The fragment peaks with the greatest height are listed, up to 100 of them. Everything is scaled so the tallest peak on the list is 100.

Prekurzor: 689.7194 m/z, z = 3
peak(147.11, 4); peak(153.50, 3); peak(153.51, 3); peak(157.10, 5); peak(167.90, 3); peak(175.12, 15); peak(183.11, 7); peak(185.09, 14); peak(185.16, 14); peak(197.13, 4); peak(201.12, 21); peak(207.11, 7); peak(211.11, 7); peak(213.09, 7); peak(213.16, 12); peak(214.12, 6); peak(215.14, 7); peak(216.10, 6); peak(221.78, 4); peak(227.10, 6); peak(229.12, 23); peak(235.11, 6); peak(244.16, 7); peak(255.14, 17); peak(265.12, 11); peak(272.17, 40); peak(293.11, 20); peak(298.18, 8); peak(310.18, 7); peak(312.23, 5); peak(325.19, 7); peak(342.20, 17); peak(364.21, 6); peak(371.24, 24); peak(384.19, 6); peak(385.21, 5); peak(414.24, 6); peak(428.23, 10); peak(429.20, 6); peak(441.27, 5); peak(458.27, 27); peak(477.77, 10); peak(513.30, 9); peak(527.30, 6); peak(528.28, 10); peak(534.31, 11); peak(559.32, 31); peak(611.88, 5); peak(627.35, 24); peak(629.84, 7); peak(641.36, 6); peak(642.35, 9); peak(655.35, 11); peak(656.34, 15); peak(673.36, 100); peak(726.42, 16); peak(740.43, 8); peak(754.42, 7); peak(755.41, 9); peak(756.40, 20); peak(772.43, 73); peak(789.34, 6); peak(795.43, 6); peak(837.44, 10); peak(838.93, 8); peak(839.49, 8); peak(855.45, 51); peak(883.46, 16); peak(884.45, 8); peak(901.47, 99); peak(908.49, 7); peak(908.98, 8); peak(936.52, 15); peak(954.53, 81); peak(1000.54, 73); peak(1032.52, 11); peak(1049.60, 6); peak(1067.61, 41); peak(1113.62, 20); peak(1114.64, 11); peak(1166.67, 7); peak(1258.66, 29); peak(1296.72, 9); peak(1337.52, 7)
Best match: EVVNKADVVIVEVNTSVPR [near certain, 99%]
Chemical formula: C90H155N25O30
Monoisotopic mass: 2066.1372 Da
Assigned peaks: {"175.12": "y1", "185.16": "int(VI-CO)", "197.13": "int(VP)", "201.12": "a2", "211.11": "b2-H2O", "213.16": "int(VI)", "214.12": "int(VN)", "216.10": "int(NT)", "229.12": "b2", "255.14": "y2-NH3", "272.17": "y2", "310.18": "b3-H2O", "312.23": "int(VVI)", "342.20": "int(IVE)", "371.24": "y3", "385.21": "int(ADVV)", "428.23": "b8 2+", "458.27": "y4", "477.77": "b9 2+", "534.31": "b10 2+", "559.32": "y5", "641.36": "b6", "655.35": "y6-H2O", "656.34": "y6-NH3", "673.36": "y6", "754.42": "y7-H2O", "755.41": "y7-NH3", "756.40": "b7", "772.43": "y7", "837.44": "b8-H2O", "855.45": "b8", "883.46": "y8-H2O", "884.45": "y8-NH3", "901.47": "y8", "936.52": "b9-H2O", "954.53": "b9", "1000.54": "y9", "1049.60": "b10-H2O", "1067.61": "b10", "1113.62": "y10", "1166.67": "b11"}

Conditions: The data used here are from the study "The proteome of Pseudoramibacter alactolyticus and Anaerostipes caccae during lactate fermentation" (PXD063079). Species listed for the study: Anaerostipes caccae and Pseudoramibacter alactolyticus. Recorded for this sample: material: cells; time: mid-exponential phase. The proteins were cleaved with trypsin. Setup: Q Exactive, HCD.